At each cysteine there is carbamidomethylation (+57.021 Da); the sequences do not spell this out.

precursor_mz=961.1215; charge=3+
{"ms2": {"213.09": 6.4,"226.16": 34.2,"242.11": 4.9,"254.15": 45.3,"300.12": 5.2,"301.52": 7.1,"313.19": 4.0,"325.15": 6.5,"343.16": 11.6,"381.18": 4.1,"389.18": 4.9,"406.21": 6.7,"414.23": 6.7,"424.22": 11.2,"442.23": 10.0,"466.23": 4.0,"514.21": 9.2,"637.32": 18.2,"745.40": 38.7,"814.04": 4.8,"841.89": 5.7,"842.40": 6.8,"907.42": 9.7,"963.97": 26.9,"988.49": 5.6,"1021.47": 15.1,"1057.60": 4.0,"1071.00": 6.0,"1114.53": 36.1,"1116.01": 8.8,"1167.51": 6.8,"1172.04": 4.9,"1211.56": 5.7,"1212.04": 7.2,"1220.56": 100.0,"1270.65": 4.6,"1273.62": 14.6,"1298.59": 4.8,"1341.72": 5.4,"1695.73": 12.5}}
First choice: TSPGVPDSVDIMFFDERGADLSQGGQR (almost certain)
Monoisotopic mass: 2880.3348 Da | Error: +2.7 ppm | Intensity explained: 80% | Bonds covered: 14 of 26 | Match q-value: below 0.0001 | Observed mass: 2880.343 Da | Stretches of unproven order: T1-P3, F13-D15, E16-R17, A19-D20, L21-R27
Peak identities: 213.09: internal PD, 242.11: internal SPG, 254.15: internal PGV, 300.12: internal PDS, 325.15: b4-H2O, 343.16: b4, 414.23: a5, 424.22: b5-H2O, 442.23: b5, 466.23: y9++, 514.21: internal PDSVD, 637.32: y12++, 745.40: y7, 841.89: y15++, 842.40: y8-H2O, 907.42: y16++, 963.97: y17++, 988.49: y10, 1021.47: y18++, 1071.00: y19++, 1114.53: y20++, 1172.04: y21++, 1211.56: y22-H2O++, 1212.04: y22-NH3++, 1220.56: y22++, 1273.62: y12, 1298.59: y24++

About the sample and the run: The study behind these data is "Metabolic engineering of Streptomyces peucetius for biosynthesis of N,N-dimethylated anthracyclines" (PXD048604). The sample comes from Streptomyces peucetius subsp. caesius. Proteins were proteolysed with trypsin. The instrument was Q Exactive HF, and the fragmentation method was HCD.